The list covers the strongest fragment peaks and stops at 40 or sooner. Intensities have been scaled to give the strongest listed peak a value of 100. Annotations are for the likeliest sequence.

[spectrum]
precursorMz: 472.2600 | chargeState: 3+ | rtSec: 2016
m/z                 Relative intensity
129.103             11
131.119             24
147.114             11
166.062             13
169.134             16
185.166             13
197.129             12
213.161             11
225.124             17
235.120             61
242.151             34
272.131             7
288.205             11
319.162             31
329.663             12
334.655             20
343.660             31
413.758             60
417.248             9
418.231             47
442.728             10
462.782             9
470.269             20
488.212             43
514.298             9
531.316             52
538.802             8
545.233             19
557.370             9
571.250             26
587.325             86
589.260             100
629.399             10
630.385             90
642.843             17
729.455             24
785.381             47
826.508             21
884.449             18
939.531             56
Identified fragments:
m/z 129.103: y1-H2O
m/z 147.114: y1
m/z 169.134: PV-CO internal
m/z 185.166: VL-CO internal
m/z 197.129: PV internal
m/z 213.161: VL internal
m/z 319.162: y3
m/z 334.655: b6-H2O++
m/z 343.660: b6++
m/z 413.758: y8++
m/z 418.231: y4
m/z 442.728: b8++
m/z 488.212: b4
m/z 531.316: y5
m/z 571.250: b5-H2O
m/z 589.260: b5
m/z 630.385: y6
m/z 729.455: y7
m/z 785.381: b7
m/z 826.508: y8
m/z 884.449: b8
Candidates:
1. RTDDTPVVLVGN[Deamidated]K, probability 0.99
Formula: C60H103N17O22 | Precursor mass error: +8.3 ppm | Share of listed intensity explained: 62% | Protein: GTP-binding protein Rit1 (RIT1, Q92963) | Protein positions: 123-135 | Protein's organism: Homo sapiens

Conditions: The sample comes from Homo sapiens. The protease here was trypsin. Fragmentation | HCD.